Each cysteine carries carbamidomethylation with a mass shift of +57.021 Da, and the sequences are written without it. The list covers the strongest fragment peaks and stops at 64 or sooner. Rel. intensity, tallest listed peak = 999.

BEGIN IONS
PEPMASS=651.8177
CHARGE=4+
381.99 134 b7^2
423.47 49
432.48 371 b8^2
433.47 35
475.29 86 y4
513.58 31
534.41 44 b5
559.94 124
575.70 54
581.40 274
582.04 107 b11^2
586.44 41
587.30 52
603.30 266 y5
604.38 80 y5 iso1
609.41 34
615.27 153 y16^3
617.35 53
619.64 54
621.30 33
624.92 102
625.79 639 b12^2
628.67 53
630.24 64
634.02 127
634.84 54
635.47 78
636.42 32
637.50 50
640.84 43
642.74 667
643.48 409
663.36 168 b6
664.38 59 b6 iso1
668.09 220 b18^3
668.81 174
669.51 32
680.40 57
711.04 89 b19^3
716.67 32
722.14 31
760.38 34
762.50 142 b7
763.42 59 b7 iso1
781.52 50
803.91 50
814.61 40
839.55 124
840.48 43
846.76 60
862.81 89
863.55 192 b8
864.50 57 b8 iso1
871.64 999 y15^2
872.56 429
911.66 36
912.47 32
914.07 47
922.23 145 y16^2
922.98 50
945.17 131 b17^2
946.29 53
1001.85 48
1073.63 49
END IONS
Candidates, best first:
  HSLPVEVTPSDSHQLM[Oxidation]NIQGQDR	0.99
PTMs: oxidation on M16 | Error: +0.7 ppm | Share of listed intensity explained: 50% | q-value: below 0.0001 | Precursor neutral mass: 2603.242 Da | Residues whose order the peaks leave open: H1-V5, P9-D11, H13-N17, G20-R23

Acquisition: Organism: Magallana gigas. Recorded for this sample: material: gill mitochondria; extract: phosphoprotein-enriched mitochondrial proteins. Protease for the digest: trypsin. Fragment m/z values are accurate only to about 0.5.